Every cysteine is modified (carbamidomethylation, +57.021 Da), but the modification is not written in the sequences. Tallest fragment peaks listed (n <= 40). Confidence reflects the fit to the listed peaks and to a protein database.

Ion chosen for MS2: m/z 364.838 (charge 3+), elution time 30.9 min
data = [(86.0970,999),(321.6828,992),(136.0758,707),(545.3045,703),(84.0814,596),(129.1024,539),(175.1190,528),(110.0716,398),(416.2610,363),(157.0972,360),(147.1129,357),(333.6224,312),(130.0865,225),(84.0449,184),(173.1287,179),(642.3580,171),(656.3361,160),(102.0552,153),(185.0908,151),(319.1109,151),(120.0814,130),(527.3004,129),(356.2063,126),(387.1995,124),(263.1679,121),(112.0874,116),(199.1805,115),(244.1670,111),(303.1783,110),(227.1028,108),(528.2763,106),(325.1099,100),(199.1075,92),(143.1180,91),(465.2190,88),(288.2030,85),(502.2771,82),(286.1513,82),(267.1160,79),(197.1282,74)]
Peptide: YSLHDNSEK [90%]
Mods: none
Monoisotopic mass: 1091.4884 Da
Bonds covered: 2 of 8
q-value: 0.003
From protein: Condensin-2 complex subunit G2 (NCAPG2, Q86XI2)
Position in protein: 466-474
Protein's organism: Homo sapiens
Precursor neutral mass: 1091.492 Da
Order not fixed by the main ion series: S2-E8
Peak identities: 84.0449 = immonium E-H2O, 84.0814 = immonium K-NH3, 86.0970 = immonium L/I, 102.0552 = immonium E, 110.0716 = immonium H, 129.1024 = y1-H2O, 130.0865 = y1-NH3, 136.0758 = immonium Y, 147.1129 = y1, 465.2190 = y8++

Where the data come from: The sample was taken from Homo sapiens. Recorded for this sample: material: anti-Flag immunoprecipitate from whole-cell lysate; extract: Flag affinity pull-down, SDS-PAGE gel bands. Enzyme: trypsin. Which instrument and fragmentation? Q Exactive HF and HCD.